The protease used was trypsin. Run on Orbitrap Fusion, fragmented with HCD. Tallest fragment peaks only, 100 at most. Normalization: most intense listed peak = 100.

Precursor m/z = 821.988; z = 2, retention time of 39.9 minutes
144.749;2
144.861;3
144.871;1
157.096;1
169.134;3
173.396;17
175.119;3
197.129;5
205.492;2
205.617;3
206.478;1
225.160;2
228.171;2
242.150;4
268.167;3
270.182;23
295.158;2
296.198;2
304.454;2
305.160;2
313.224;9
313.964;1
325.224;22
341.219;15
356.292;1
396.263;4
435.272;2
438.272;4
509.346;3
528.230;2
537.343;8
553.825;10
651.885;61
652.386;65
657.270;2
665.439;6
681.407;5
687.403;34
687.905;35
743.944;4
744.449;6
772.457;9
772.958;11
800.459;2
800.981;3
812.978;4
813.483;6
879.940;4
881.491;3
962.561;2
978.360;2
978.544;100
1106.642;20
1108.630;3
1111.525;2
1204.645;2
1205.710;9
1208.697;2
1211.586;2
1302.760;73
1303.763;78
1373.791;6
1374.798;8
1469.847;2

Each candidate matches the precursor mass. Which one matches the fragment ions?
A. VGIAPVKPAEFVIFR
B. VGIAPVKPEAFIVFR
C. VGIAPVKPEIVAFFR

The answer is A. Matched b and y ions by option: 22 for A, 20 for B and 18 for C.

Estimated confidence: 0.99
Annotated peaks: y1 175.119; y3 435.272; y5 681.407; y7 881.491; y8 978.544; y9 1106.642; y9++ 553.825; y10 1205.710; y11 1302.760; y11++ 651.885; y12 1373.791; y12++ 687.403; y13++ 743.944; y14++ 772.457; b2 157.096; b3 270.182; b4 341.219; b5 438.272; b6 537.343; b7 665.439; b10 962.561; b12 1208.697; y2-NH3 305.160; y13-NH3 1469.847; b13-H2O 1303.763; b13-H2O++ 652.386; a4 313.224; a6 509.346; precursor-H2O++ 812.978; precursor-NH3++ 813.483; int. PV-CO 169.134; int. PV 197.129; int. VK 228.171; int. GIA 242.150; int. APV 268.167; int. PVK 325.224; int. APVK 396.263; y12++ M+1 687.905; y13++ M+1 744.449; y14++ M+1 772.958; y12 M+1 1374.798